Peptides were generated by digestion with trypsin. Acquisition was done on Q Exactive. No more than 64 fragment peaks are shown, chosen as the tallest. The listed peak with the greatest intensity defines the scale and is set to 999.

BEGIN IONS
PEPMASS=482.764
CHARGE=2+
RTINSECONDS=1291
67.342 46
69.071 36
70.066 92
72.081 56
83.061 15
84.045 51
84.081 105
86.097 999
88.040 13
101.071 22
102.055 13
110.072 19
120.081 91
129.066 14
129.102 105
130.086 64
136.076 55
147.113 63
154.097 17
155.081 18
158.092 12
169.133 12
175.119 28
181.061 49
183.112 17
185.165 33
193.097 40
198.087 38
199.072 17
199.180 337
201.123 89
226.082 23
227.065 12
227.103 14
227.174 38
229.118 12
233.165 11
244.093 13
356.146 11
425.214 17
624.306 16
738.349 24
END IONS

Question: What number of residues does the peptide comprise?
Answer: Peptide length = 8 residues.

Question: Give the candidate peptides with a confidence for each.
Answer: IINAQSYR 95%

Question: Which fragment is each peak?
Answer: immonium Q-NH3 84.045; immonium L/I 86.097; immonium Q 101.071; immonium Y 136.076; y1-NH3 158.092; y1 175.119; a2 199.180; b2 227.174; y3 425.214; y5 624.306; y6 738.349